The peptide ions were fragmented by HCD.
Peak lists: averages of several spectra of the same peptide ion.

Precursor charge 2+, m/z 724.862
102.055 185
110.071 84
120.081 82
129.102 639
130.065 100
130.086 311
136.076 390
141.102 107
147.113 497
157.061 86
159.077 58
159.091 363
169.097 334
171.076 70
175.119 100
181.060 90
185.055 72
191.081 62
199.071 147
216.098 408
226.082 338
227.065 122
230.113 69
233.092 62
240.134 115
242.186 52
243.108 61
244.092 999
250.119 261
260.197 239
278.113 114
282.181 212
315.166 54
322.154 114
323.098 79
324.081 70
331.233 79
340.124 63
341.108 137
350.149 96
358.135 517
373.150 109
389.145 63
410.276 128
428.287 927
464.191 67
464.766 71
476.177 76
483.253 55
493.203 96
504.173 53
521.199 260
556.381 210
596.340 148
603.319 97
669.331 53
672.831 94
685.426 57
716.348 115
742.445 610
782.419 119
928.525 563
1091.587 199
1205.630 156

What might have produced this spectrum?
NENYWGEKPAIK
Conf.: 0.99

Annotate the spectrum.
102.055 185 Imm-E
110.071 84 ?
120.081 82 ?
129.102 639 y1-H2O
130.065 100 ?
130.086 311 y1-NH3
136.076 390 Imm-Y
141.102 107 PA-CO internal
147.113 497 y1
157.061 86 ?
159.077 58 ?
159.091 363 Imm-W
169.097 334 PA internal
171.076 70 ?
175.119 100 ?
181.060 90 ?
185.055 72 ?
191.081 62 ?
199.071 147 ?
216.098 408 a2
226.082 338 b2-H2O
227.065 122 b2-NH3
230.113 69 ?
233.092 62 ?
240.134 115 ?
242.186 52 y2-H2O
243.108 61 ?
244.092 999 b2
250.119 261 NY-CO internal
260.197 239 y2
278.113 114 NY internal
282.181 212 PAI internal
315.166 54 GEK internal
322.154 114 YW-CO internal
323.098 79 ?
324.081 70 ?
331.233 79 y3
340.124 63 b3-H2O
341.108 137 b3-NH3
350.149 96 YW internal
358.135 517 b3
373.150 109 WGE internal
389.145 63 ?
410.276 128 y4-H2O
428.287 927 y4
464.191 67 NYW internal
464.766 71 y8 2+
476.177 76 ?
483.253 55 ?
493.203 96 a4
504.173 53 b4-NH3
521.199 260 b4
556.381 210 y5
596.340 148 ?
603.319 97 y10 2+
669.331 53 ?
672.831 94 ?
685.426 57 y6
716.348 115 p-NH3 2+
742.445 610 y7
782.419 119 ?
928.525 563 y8
1091.587 199 y9
1205.630 156 y10

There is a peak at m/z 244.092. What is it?
m/z 244.092, ion b2, the first 2 residues (NE), charge 1+.